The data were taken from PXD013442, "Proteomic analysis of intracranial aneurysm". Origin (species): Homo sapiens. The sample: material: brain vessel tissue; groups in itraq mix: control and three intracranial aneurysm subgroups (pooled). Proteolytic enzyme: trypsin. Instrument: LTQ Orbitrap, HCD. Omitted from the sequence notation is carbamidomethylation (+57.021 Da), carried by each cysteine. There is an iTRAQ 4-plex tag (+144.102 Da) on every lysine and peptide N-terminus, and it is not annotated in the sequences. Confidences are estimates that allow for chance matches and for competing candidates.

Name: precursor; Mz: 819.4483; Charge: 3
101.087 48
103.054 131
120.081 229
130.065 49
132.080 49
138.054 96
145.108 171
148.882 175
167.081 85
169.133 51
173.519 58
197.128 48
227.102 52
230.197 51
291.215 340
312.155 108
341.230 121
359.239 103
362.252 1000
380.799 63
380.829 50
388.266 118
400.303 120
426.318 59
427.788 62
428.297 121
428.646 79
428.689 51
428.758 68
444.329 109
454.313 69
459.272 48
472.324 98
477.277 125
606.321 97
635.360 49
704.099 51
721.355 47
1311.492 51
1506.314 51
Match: ITLPVDFVTADKFDEN[Deamidated]AK
P(correct): 90%
Modified residues: deamidation on N16 | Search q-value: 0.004 | Species: Homo sapiens
Explained peaks:
291.215 y1
362.252 y2
477.277 y3
606.321 y4
721.355 y5
359.239 b2
472.324 b3
341.230 b2-H2O
454.313 b3-H2O
230.197 a1
444.329 a3
169.133 int(PV-CO)
197.128 int(PV)
312.155 int(PVD)
120.081 imm(F)
145.108 whole tag